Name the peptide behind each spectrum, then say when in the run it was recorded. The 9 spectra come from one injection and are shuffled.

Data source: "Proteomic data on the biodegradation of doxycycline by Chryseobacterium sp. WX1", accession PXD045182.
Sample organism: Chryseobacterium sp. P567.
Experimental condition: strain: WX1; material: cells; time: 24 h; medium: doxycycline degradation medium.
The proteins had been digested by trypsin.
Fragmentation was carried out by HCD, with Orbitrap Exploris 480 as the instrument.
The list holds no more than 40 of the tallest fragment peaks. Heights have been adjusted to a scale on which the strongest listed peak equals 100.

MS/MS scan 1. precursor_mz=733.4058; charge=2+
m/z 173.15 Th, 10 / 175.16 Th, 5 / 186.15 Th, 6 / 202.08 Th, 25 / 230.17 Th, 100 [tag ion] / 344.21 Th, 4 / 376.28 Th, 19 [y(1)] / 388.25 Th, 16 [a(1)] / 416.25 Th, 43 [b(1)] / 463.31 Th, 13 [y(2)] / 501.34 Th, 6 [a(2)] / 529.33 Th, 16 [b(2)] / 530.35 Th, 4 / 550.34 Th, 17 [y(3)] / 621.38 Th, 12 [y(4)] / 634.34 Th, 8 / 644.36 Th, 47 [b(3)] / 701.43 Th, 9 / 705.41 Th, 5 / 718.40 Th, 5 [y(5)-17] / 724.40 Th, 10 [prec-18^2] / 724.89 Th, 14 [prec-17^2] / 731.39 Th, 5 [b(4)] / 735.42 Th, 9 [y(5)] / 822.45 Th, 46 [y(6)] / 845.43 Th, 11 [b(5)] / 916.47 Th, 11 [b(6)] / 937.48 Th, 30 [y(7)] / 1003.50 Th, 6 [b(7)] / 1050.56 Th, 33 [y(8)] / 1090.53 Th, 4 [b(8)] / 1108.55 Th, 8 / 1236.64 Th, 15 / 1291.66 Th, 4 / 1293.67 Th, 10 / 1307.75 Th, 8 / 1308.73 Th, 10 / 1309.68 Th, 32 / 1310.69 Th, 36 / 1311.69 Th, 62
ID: (tmt)-WIDSNASSK(tmt) 0.99
RT (min): 26.2

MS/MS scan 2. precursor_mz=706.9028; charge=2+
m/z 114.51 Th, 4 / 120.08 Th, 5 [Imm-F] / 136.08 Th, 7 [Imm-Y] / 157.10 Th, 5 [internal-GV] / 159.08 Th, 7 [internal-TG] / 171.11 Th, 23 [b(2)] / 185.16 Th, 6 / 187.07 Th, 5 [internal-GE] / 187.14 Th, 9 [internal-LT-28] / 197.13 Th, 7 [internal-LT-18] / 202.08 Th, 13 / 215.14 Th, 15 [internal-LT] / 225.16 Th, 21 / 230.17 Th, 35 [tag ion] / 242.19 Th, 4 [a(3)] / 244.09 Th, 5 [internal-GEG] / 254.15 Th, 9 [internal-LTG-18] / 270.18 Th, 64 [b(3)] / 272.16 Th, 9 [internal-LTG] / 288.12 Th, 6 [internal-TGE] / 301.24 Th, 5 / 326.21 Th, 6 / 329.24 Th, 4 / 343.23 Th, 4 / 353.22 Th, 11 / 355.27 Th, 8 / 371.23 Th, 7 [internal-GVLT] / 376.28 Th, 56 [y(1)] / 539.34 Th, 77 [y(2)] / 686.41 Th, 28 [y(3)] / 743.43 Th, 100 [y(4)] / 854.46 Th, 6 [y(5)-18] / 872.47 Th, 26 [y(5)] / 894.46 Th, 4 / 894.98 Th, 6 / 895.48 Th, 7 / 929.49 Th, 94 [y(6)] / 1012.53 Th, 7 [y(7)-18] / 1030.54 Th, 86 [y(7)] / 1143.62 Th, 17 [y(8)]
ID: LGVLTGEGFYK(tmt) 0.99
RT (min): 33.3

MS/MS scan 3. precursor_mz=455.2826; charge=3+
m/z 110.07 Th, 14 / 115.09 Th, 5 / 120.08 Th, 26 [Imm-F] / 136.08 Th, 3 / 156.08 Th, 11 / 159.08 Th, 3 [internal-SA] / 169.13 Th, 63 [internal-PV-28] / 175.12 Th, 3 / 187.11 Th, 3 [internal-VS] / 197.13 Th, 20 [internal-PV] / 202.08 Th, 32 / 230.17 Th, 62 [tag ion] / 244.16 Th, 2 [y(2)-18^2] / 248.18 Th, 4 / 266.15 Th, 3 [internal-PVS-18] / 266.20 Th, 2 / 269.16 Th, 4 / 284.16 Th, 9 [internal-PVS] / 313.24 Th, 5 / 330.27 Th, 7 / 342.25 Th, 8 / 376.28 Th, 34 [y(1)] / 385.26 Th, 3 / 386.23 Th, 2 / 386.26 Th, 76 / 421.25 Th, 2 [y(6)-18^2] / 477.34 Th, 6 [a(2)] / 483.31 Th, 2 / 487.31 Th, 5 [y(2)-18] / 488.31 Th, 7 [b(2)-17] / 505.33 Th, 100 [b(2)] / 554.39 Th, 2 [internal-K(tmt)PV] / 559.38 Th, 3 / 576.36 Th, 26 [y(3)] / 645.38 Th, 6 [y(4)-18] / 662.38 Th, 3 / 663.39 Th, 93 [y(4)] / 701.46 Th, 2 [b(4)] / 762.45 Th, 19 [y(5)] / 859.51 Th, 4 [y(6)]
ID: FK(tmt)PVSAEK(tmt) 0.99
RT (min): 17.9

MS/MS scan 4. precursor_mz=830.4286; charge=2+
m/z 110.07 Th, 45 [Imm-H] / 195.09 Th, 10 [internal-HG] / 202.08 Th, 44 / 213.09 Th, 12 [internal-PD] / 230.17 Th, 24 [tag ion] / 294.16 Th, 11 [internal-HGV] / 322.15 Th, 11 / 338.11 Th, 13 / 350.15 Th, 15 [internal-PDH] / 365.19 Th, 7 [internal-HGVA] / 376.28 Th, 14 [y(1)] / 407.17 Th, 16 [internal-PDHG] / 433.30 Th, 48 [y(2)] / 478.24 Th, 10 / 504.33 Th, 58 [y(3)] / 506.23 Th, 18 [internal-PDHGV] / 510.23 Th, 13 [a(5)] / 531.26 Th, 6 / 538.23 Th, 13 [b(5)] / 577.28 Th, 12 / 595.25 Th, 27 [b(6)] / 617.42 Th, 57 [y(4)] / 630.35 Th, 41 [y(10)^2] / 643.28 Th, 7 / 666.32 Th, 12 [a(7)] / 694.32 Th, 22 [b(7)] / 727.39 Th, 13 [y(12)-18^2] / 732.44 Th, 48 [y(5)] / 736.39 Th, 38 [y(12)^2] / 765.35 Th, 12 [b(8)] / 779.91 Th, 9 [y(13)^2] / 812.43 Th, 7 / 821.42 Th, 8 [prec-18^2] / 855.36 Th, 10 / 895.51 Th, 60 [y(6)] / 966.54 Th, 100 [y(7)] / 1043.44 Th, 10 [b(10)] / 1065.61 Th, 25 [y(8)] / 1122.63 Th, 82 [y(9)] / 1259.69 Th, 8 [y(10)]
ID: TSPDHGVAYDIAGK(tmt) 0.99
RT (min): 21.8

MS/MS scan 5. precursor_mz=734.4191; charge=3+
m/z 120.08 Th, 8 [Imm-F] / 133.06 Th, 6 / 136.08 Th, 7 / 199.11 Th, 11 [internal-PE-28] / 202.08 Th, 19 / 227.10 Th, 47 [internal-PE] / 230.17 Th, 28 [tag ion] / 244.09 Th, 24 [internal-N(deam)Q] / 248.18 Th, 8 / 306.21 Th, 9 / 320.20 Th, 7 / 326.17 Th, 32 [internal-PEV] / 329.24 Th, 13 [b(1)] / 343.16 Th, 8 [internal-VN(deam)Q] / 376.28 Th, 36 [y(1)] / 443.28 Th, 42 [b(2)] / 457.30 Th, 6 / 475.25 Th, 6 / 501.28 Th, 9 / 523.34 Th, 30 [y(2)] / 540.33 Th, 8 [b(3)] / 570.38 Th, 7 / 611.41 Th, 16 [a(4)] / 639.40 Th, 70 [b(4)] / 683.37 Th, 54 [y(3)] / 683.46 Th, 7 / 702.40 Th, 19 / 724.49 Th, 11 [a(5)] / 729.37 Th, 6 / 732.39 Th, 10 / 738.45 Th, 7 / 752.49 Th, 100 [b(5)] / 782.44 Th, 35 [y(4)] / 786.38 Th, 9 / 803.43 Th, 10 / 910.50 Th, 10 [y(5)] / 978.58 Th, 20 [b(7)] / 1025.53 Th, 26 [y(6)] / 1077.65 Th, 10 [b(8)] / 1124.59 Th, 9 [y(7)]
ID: (tmt)-VNPVIPEVVN(deam)QVC(cam)FK(tmt) 0.98
RT (min): 40.3

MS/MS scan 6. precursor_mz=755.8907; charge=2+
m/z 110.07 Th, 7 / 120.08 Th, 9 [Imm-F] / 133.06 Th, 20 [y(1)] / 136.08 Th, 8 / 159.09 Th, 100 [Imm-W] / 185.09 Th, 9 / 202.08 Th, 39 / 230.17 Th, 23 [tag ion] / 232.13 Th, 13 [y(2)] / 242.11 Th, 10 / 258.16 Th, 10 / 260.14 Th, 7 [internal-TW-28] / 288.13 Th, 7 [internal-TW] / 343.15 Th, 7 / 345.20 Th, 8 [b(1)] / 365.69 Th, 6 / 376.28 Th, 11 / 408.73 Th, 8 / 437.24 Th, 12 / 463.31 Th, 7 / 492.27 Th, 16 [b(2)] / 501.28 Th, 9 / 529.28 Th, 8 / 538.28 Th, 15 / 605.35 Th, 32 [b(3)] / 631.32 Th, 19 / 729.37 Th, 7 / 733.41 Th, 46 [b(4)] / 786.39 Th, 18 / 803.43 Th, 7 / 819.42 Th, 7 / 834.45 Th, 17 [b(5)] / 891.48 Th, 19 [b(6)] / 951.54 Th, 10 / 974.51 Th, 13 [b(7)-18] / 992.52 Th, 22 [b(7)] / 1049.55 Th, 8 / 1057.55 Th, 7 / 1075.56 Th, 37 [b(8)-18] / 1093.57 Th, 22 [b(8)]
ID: (tmt)-DFLQTGTTWVN 0.99
RT (min): 38.3

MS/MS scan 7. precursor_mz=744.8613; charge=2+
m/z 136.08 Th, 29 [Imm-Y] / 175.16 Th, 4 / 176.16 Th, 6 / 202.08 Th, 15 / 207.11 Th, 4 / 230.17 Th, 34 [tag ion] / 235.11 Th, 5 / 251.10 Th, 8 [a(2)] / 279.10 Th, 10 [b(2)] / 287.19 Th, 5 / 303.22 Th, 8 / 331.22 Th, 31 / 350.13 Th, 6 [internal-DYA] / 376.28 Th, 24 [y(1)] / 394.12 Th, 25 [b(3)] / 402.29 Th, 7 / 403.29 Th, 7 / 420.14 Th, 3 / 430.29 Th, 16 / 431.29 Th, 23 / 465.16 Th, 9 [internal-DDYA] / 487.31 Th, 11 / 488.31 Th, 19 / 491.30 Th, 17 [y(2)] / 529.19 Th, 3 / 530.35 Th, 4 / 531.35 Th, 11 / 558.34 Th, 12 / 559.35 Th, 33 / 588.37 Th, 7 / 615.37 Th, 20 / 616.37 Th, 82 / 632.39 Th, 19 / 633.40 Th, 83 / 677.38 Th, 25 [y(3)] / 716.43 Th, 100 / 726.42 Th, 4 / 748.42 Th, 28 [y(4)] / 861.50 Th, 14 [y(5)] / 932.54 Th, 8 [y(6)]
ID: YDDYALAWDK(tmt) 0.99
RT (min): 32.9

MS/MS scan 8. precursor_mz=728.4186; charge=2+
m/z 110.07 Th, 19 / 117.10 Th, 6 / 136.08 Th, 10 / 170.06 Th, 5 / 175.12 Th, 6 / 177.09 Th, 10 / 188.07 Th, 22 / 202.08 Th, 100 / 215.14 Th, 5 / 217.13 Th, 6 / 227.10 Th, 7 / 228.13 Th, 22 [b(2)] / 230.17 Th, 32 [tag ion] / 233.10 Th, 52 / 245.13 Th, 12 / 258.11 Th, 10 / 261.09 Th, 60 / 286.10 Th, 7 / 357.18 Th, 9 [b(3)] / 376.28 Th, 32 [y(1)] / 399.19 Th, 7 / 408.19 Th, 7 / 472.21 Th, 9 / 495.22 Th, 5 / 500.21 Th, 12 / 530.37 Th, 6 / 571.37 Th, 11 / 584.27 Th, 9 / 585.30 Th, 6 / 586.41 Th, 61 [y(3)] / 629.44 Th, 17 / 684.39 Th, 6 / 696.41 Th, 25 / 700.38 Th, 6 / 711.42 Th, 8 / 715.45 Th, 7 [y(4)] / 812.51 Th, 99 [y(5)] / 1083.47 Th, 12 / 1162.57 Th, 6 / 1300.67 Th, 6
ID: VQESSIPEPIK(tmt) 0.99
RT (min): 24.4

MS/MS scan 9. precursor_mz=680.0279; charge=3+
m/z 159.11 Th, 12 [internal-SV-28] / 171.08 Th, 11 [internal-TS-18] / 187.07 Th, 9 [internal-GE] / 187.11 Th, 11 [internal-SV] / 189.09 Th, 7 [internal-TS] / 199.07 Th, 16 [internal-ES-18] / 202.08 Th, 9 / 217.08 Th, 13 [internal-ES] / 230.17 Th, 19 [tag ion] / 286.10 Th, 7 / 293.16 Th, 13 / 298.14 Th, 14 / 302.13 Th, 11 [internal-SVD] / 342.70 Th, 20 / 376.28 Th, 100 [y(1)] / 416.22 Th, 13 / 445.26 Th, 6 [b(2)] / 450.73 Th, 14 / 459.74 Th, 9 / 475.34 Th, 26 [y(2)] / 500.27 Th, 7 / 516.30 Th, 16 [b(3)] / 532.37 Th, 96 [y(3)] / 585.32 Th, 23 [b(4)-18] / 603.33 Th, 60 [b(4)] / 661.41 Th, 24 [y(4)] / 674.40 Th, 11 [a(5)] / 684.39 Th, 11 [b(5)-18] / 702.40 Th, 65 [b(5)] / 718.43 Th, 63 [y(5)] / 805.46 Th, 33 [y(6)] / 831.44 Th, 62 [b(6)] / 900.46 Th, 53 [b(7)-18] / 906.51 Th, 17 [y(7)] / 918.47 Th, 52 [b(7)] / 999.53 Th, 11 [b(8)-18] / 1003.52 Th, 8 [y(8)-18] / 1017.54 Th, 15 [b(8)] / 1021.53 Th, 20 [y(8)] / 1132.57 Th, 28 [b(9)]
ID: (tmt)-TNASVESVDTSGEGVK(tmt) 0.99
RT (min): 21.8